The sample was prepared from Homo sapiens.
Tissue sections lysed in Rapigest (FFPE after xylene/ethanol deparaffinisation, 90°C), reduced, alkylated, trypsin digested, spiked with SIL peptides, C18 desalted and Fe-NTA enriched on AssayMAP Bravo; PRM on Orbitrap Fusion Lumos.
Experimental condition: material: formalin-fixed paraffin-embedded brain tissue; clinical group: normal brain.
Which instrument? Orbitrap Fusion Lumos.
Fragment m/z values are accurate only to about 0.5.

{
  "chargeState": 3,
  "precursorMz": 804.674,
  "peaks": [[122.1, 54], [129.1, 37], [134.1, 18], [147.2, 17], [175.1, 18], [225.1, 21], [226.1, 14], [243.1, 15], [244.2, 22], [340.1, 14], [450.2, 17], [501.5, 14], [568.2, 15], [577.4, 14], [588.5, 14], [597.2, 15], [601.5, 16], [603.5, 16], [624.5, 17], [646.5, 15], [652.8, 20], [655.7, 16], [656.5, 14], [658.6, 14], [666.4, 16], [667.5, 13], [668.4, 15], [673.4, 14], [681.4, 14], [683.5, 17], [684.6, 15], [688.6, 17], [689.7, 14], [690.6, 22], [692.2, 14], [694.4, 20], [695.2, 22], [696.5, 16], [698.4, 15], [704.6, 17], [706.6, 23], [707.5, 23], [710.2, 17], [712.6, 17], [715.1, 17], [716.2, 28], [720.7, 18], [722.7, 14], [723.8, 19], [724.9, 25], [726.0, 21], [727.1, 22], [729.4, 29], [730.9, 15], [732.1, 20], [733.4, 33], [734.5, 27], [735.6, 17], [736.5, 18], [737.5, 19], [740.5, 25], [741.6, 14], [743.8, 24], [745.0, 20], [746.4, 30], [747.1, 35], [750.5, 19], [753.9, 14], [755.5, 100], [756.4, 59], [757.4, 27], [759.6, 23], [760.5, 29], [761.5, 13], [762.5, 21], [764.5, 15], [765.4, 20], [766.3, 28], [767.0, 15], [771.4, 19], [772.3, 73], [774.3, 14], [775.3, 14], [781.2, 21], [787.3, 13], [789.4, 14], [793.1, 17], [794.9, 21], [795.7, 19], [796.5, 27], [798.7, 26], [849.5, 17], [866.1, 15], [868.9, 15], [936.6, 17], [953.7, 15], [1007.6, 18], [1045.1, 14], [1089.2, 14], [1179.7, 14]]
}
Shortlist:
#1 HSDS[+79.9663]GSDSKHDATASSSSAAATVR [leaning]
#2 HSDSGS[+79.9663]DSKHDATASSSSAAATVR [doubtful]
The site of the modification is ambiguous.
Source protein: Protein bassoon (BSN, Q9UPA5)
Location: 2636-2659
Precursor neutral mass: 2411.000 Da
Fragment ions, assuming the first:
* 772.3 = precursor-H3PO4^3
* 733.4 = b15-H3PO4^2
* 766.3 = b7
* 225.1 = b2
* 762.5 = y8
* 652.8 = b12^2
* 1007.6 = y11
* 175.1 = y1
* 936.6 = y10
* 849.5 = y9
* 568.2 = b11-H3PO4^2
* 953.7 = y20^2
* 588.5 = y6
* 1179.7 = y13
* 340.1 = b3